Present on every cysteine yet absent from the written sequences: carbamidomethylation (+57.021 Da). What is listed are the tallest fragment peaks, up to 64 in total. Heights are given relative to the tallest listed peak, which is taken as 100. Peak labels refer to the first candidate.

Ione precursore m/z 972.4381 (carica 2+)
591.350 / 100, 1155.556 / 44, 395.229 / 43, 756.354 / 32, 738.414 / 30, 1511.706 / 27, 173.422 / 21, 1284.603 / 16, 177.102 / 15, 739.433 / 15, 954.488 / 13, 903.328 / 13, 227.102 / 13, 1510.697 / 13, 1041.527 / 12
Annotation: 591.350 [y5] | 1155.556 [y10] | 395.229 [y3] | 738.414 [y6] | 1284.603 [y11] | 177.102 [a2] | 954.488 [y8] | 903.328 [b8] | 227.102 [int(PE)] | 1510.697 [y13] | 1041.527 [y9]
Candidate peptides:
1. GFDNPEENSSEFPVTFK (prob. 99%)
Mods: none | Chemical formula: C87H122N20O31 | Backbone bonds with an ion: 8 of 16 | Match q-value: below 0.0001 | Protein: MAX gene-associated protein (MGA, Q8IWI9) | Species: Homo sapiens | Order taken from the database: G1-N4, P5-E6, S10-E11, P13-V14, T15-K17

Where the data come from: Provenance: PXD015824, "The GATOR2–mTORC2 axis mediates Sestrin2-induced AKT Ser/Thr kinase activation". The sample derives from Homo sapiens. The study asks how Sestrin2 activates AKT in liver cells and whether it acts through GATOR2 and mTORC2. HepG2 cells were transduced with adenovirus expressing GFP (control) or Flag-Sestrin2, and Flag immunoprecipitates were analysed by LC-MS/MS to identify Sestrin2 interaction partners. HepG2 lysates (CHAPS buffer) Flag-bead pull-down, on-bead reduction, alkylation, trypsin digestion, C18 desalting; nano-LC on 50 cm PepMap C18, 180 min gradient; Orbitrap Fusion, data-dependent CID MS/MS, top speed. Recorded for this sample: strain: HepG2; material: cell lysate; extract: anti-Flag pull-down; time: 24 h after adenovirus. For digestion, trypsin was used. MS2 spectra: HCD, acquired on Orbitrap Fusion.